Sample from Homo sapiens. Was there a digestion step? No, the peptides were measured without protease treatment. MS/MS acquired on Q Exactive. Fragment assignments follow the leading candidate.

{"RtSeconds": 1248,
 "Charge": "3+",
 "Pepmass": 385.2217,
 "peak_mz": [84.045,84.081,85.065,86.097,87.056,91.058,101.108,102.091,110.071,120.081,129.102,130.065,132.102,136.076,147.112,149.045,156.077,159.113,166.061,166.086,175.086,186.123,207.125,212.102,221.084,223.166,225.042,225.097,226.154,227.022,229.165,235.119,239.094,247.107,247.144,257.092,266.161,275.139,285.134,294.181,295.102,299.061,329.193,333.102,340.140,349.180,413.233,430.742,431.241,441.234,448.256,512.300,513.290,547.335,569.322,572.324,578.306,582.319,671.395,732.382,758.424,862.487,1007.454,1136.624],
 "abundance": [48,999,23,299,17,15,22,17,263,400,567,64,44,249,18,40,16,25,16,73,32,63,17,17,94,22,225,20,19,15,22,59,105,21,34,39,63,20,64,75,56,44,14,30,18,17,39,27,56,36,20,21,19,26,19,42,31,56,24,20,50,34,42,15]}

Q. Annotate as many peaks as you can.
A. 166.086: y1 +F | 294.181: y2 +K | 431.241: y3 +H | 578.306: y4 +F | 862.487: y7 +GKV | 513.290: y8++ +Y | 430.742: b7++ | 275.139: b2-NH3 | 101.108: a1 | 448.256: int(YGKV) | 512.300: int(KVFH) | 84.081: imm K-NH3 | 110.071: imm H | 120.081: imm F | 136.076: imm Y

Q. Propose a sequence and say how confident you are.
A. KYGKVFHKF
Estimated confidence: confident, 99%

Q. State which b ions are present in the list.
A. b7.